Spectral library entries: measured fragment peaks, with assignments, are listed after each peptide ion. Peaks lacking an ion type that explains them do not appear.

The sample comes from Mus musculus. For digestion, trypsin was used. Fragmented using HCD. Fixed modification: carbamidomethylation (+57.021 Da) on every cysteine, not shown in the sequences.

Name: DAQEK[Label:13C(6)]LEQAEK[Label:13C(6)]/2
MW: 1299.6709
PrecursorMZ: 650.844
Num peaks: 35
101.071 592 Imm-Q
102.055 139 Imm-E
135.122 999 y1-H2O
136.106 310 y1-NH3
153.133 555 y1
159.076 471 a2
187.071 403 b2
200.103 85 internal AQ
230.113 68 internal QE-CO
240.097 70 internal QE-H2O
258.108 206 internal QE
264.165 285 y2-H2O
282.175 175 y2
315.129 241 b3
329.145 92 internal AQE
353.212 229 y3
444.173 155 b4
464.244 111 y4-NH3
481.271 178 y4
548.805 268 y9-H2O++
549.299 376 y9-NH3++
557.811 87 y9++
592.303 84 y5-H2O
593.329 267 y10++
610.313 259 y5
641.833 153 parent-H2O++
642.332 194 parent-NH3++
673.361 71 b6-H2O
691.371 77 b6
705.387 111 y6-H2O
723.398 374 y6
820.413 120 b7
857.512 356 y7
968.551 67 y8-H2O
986.555 402 y8
Probability correct: 0.99